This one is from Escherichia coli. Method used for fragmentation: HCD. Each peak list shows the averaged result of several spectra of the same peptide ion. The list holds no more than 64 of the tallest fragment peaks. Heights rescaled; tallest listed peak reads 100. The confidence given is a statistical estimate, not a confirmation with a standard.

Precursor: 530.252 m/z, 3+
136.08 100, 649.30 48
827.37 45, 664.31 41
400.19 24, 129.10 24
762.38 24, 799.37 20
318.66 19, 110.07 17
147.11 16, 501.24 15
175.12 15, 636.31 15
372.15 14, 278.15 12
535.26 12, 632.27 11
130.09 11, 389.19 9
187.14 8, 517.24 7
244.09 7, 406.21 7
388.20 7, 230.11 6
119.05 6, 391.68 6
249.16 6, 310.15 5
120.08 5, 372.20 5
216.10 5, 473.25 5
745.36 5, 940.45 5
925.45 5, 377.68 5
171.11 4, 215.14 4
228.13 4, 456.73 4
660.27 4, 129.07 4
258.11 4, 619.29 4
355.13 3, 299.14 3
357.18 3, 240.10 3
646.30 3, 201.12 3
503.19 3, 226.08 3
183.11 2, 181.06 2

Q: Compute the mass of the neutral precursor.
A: The m/z less the proton mass (1.00728), all multiplied by 3, is 1587.734 Da.

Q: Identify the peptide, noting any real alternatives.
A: SQREYYLNEQMK
Conf.: confident

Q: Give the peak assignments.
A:
y1-H2O	129.10
y1-NH3	130.09
imm. Y	136.08
y1	147.11
b2	216.10
internal-NE-H2O	226.08
internal-LN	228.13
internal-EQ-CO	230.11
internal-EQ-H2O	240.10
internal-NE	244.09
internal-EQ	258.11
y2	278.15
internal-LNE	357.18
internal-NEQ	372.15
b3	372.20
y3-H2O	388.20
y3-NH3	389.19
y3	406.21
a4	473.25
b4	501.24
internal-NEQM	503.19
y4-H2O	517.24
y4	535.26
y5-NH3	632.27
a5	636.31
b5-H2O	646.30
y5	649.30
b5	664.31
y6-NH3	745.36
y6	762.38
a6	799.37
b6	827.37
y7	925.45
b7	940.45

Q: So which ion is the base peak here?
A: The peak at m/z 136.08 is imm. Y: the immonium ion of tyrosine.

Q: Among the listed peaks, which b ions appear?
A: b2, b3, b4, b5, b6 and b7.

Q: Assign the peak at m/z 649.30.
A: m/z 649.30 corresponds to y5, i.e. the last 5 residues (NEQMK), charge 1+.

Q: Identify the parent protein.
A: Lon protease (lon, P0A9M0), residues 224 to 235.